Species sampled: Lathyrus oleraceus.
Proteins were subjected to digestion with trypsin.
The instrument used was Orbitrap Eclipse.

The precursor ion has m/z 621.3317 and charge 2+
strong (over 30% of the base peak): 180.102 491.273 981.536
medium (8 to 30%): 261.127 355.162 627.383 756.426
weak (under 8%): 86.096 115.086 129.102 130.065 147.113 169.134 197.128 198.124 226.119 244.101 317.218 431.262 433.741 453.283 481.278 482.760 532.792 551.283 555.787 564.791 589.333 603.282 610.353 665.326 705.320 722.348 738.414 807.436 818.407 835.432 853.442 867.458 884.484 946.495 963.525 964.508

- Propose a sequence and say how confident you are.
  IM(+15.99)PQEPVNGLK
Confidence in the match: confident
Could also be: -

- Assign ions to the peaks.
  147.11  y1
317.22  y3
431.26  y4
627.38  y6
756.43  y7
884.48  y8
981.54  y9
491.27  y9^2
564.79  y10^2
261.13  b2
129.10  y1-H2O
610.35  y6-NH3
738.41  y7-H2O
867.46  y8-NH3
433.74  y8-H2O^2
963.53  y9-H2O
964.51  y9-NH3
482.76  y9-NH3^2
532.79  y10-CH4SO^2
555.79  y10-H2O^2
197.13  b2-CH4SO
551.28  b5-CH4SO
589.33  parent-CH4SO^2
198.12  PQ-CO internal
226.12  PQ internal
355.16  PQE internal
481.28  PVNGL internal
665.33  PQEPVN internal
86.10  immonium L/I